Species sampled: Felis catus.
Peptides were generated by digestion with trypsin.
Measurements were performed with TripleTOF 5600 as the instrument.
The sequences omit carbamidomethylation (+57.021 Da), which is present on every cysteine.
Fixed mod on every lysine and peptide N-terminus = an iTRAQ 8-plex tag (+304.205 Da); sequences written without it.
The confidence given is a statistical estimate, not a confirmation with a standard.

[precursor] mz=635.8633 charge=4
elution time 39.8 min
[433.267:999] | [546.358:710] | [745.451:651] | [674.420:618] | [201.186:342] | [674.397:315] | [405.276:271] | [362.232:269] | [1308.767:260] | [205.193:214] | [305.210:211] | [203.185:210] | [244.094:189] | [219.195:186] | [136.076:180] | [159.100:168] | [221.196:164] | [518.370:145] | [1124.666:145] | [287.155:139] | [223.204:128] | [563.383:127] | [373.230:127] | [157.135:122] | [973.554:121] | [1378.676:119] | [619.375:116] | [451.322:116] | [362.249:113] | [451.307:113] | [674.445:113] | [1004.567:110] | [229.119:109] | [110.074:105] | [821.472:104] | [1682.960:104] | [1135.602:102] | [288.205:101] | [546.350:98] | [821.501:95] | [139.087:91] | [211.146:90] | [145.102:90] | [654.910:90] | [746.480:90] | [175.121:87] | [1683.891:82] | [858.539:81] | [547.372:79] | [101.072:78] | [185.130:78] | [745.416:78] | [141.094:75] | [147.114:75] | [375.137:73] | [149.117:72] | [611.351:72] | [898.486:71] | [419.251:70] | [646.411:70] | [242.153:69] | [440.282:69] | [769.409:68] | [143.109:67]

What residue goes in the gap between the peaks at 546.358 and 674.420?
The peaks are 128.062 apart, matching glutamine (Q) with residue mass 128.059.

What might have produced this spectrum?
GALQAIDQMALFRPLCK
Chance of being right: 99%

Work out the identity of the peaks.
433.27 -> b2 | 546.36 -> b3 | 745.45 -> b5 | 674.42 -> b4 | 405.28 -> a2 | 362.23 -> b1 | 1308.77 -> y8 | 244.09 -> internal DQ | 518.37 -> a3 | 1124.67 -> y6 | 157.14 -> internal AL-CO | 973.55 -> b7 | 619.38 -> y7++ | 451.32 -> y1 | 229.12 -> internal ID | 821.47 -> y4 | 211.15 -> internal PL | 858.54 -> b6 | 101.07 -> imm(Q) | 185.13 -> internal AL | 611.35 -> y2 | 898.49 -> y12++

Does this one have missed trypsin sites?
None were missed.

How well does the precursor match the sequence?
The m/z calculates to 635.8630, so the error is +0.5 ppm.